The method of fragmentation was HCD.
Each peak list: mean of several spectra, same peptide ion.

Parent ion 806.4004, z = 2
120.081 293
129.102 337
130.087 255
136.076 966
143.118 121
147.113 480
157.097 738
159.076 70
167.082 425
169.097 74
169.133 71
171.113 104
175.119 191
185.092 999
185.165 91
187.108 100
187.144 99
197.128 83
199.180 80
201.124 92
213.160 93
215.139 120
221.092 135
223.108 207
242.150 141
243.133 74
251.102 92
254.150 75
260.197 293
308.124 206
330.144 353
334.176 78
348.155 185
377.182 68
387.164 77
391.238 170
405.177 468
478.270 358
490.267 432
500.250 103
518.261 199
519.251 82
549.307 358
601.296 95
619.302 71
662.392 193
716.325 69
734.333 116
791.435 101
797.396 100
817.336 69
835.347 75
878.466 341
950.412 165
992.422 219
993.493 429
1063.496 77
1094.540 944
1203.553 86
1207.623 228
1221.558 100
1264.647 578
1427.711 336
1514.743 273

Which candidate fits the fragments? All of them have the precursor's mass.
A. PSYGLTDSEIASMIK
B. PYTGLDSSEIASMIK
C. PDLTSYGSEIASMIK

It is A, PSYGLTDSEIASMIK. Match counts for b and y ions: 22 for A, 13 for B and 13 for C.

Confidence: 99%
Assignments:
mz,ion
129.102,y1-H2O
130.087,y1-NH3
136.076,imm. Y
143.118,int(GL-CO)
147.113,y1
157.097,a2
159.076,int(AS)
167.082,b2-H2O
171.113,int(GL)
185.092,b2
187.144,int(LT-CO)
197.128,int(LT-H2O)
215.139,int(LT)
221.092,int(YG)
223.108,int(SY-CO)
243.133,int(EI)
251.102,int(SY)
260.197,y2
308.124,int(SYG)
330.144,b3-H2O
334.176,int(YGL)
348.155,b3
377.182,a4
387.164,b4-H2O
391.238,y3
405.177,b4
478.270,y4
490.267,a5
500.250,b5-H2O
518.261,b5
549.307,y5
601.296,b6-H2O
662.392,y6
716.325,b7-H2O
734.333,b7
791.435,y7
797.396,precursor-H2O++
878.466,y8
950.412,b9
993.493,y9
1063.496,b10
1094.540,y10
1203.553,b12-H2O
1207.623,y11
1221.558,b12
1264.647,y12
1427.711,y13
1514.743,y14